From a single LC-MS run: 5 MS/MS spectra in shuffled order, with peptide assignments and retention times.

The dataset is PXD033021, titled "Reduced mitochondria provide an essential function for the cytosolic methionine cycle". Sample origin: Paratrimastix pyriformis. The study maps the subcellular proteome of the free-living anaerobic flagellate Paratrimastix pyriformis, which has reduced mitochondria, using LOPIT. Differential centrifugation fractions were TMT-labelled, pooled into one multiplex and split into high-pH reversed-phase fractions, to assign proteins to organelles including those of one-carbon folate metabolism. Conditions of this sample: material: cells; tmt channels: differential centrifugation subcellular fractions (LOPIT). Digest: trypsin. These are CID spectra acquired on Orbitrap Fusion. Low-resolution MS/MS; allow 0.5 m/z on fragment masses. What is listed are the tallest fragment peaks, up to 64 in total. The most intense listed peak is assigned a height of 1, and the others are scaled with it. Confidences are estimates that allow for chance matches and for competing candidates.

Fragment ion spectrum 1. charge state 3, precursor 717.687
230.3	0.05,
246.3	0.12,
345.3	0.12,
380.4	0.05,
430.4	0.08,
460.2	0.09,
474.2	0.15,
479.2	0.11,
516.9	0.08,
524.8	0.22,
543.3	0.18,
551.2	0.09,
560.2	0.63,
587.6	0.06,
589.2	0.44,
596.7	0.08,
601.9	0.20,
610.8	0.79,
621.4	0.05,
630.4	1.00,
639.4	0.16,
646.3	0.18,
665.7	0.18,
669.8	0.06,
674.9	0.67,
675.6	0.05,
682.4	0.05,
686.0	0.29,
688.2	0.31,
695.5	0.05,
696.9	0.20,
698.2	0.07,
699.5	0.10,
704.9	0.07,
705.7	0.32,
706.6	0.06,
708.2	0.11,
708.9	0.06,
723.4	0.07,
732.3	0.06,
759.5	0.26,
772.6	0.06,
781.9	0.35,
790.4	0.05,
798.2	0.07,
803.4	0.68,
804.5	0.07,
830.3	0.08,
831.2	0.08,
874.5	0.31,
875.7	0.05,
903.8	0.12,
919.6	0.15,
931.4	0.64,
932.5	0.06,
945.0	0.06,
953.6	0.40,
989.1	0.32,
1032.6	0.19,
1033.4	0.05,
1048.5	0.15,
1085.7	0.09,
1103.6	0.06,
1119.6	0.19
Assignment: [+229.1629]-SISELC[+57.0215]EATGADVDEVAR 0.99
Fragment ions:
ion	m/z
b10-H2O++	630.4
b9++	610.8
y7+	803.4
b11++	674.9
y9+	931.4
y5+	589.2
b16++	953.6
b13++	781.9
b17++	989.1
y8+	874.5
b5+	759.5
b7++	524.8
y13++	696.9
b9-H2O++	601.9
b8+	1119.6
y10+	1032.6
y11-H2O++	543.3
b4+	646.3
b10++	639.4
b6+	919.6
b7+	1048.5
y4+	474.2
y3+	345.3
b15++	903.8
b2+	430.4
b14-H2O++	830.3
y10++	516.9
y7+ isotope	804.5
b12-H2O++	723.4
y9+ isotope	932.5
b12++	732.3
y11+	1103.6
y10+ isotope	1033.4
tR = 105.9 min

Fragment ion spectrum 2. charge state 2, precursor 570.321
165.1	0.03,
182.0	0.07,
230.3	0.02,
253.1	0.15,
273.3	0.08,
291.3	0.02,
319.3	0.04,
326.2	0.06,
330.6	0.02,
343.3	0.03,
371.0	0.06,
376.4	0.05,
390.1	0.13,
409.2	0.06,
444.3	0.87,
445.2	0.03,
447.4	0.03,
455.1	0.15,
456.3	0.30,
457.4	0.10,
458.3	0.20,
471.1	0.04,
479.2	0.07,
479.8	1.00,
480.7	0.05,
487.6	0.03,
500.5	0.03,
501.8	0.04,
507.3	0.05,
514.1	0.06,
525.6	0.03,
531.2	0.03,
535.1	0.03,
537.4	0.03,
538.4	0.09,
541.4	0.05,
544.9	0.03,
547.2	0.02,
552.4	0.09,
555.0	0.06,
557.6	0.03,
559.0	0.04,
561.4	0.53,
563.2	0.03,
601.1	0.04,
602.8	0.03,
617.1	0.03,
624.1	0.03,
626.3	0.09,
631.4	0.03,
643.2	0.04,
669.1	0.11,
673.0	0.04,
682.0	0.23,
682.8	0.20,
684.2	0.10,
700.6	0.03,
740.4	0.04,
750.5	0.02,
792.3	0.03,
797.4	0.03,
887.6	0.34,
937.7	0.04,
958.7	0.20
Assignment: [+229.1629]-LLIGGGM[+15.9949]AY 0.99
Fragment ions:
ion	m/z
precursor-H2O++	561.4
b7+	887.6
b2+	456.3
b8+	958.7
y2+	253.1
y7+	684.2
b2+ isotope	457.4
b3-NH3+	552.4
b4+	626.3
y1+	182.0
y5+	514.1
a3+	541.4
b6+	740.4
y8+	797.4
b1+	343.3
tR = 139.3 min

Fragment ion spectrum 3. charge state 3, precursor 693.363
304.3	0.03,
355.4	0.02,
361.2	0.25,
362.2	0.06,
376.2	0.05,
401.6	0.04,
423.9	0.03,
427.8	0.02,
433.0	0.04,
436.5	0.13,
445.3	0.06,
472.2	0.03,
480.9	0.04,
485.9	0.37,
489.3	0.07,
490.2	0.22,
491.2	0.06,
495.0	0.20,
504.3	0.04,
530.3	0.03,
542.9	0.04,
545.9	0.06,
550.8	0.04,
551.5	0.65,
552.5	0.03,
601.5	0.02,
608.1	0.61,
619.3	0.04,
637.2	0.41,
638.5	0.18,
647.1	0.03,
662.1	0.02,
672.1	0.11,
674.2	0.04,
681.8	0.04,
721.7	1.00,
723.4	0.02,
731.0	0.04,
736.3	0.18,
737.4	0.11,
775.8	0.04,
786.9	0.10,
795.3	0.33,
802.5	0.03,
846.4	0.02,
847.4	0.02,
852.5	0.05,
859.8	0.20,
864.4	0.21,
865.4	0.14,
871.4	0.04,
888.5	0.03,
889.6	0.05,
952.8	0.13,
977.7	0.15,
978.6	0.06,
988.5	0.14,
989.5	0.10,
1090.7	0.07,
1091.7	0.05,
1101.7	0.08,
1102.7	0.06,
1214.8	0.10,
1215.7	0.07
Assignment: [+229.1629]-SDNQQSVLIQVFEGER 0.99
Fragment ions:
ion	m/z
b11++	721.7
b8++	551.5
b9++	608.1
y5+	637.2
b12++	795.3
y3+	361.2
y4+	490.2
y7+	864.4
b7++	495.0
b13++	859.8
y6+	736.3
y8+	977.7
y7+ isotope	865.4
b7+	988.5
b15++	952.8
y6+ isotope	737.4
b10++	672.1
b7+ isotope	989.5
b9+	1214.8
b8+	1101.7
y9+	1090.7
b9+ isotope	1215.7
y8++	489.3
y8+ isotope	978.6
y3+ isotope	362.2
y4+ isotope	491.2
b8+ isotope	1102.7
y9++	545.9
y9+ isotope	1091.7
b6+	889.6
y5-H2O+	619.3
b6-H2O+	871.4
y4-H2O+	472.2
y2+	304.3
b5+	802.5
y7-NH3+	847.4
y7-H2O+	846.4
tR = 123.4 min

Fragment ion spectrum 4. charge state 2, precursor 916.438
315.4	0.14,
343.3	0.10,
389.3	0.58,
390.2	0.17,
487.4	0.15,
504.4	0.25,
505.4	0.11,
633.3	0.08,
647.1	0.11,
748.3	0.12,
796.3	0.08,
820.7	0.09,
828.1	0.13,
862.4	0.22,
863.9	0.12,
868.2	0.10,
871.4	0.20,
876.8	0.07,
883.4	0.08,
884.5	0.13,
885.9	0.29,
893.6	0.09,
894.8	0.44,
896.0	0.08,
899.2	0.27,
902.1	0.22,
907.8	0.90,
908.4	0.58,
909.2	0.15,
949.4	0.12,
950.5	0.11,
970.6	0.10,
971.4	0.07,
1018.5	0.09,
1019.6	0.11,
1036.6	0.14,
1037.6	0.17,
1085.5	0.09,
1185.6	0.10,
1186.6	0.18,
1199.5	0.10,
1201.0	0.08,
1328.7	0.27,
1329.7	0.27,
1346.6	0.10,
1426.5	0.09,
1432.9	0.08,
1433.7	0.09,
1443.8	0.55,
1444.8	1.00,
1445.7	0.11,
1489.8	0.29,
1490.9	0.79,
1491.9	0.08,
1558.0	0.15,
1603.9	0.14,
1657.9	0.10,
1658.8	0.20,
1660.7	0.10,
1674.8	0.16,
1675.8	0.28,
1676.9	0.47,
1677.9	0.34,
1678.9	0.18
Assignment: [+229.1629]-IGSC[+57.0215]TNSSYEDLTR 0.99
Fragment ions:
ion	m/z
precursor-H2O++	907.8
y3+	389.3
precursor-NH3++	908.4
b11+	1443.8
y13+	1489.8
b10+ isotope	1329.7
b10+	1328.7
y4+	504.4
b6+	862.4
y3+ isotope	390.2
b3+	487.4
a1+	315.4
b8+	1036.6
b7+	949.4
b5+	748.3
y4+ isotope	505.4
b8-NH3+	1019.6
y8+	970.6
b9+	1199.5
b1+	343.3
b13+	1657.9
y10+	1185.6
b8-H2O+	1018.5
b11-NH3+	1426.5
y7+	883.4
y5+	633.3
y12+	1432.9
y6+	796.3
y8+ isotope	971.4
tR = 78.8 min

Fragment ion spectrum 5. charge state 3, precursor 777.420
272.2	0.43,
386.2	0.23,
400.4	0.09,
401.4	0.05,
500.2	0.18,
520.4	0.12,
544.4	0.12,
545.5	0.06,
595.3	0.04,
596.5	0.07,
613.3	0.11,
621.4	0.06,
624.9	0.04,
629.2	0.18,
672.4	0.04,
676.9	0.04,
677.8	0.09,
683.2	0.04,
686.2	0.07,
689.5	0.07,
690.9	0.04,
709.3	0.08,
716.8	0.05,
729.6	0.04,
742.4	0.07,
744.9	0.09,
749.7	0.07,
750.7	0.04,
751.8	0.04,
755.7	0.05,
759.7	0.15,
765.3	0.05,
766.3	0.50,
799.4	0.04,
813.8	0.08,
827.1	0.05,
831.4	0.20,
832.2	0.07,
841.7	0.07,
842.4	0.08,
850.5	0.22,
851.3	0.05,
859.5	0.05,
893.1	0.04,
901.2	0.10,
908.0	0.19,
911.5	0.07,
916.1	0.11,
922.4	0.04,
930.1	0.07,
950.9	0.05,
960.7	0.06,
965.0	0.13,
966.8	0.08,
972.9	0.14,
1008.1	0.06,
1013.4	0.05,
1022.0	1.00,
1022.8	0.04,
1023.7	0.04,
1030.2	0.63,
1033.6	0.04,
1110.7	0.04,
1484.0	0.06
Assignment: [+229.1629]-GIPVITATQM[+15.9949]LESMINNPR 0.98
Fragment ions:
ion	m/z
b17++	1030.2
y2+	272.2
y3+	386.2
b14-H2O++	850.5
y7+	831.4
y4+	500.2
b10++	629.2
b16++	972.9
b15++	916.1
y5+	613.3
b2+	400.4
b5+	709.3
y7+ isotope	832.2
b4+	596.5
b11++	686.2
b11-H2O++	676.9
b9+	1110.7
y5-H2O+	595.3
tR = 170.4 min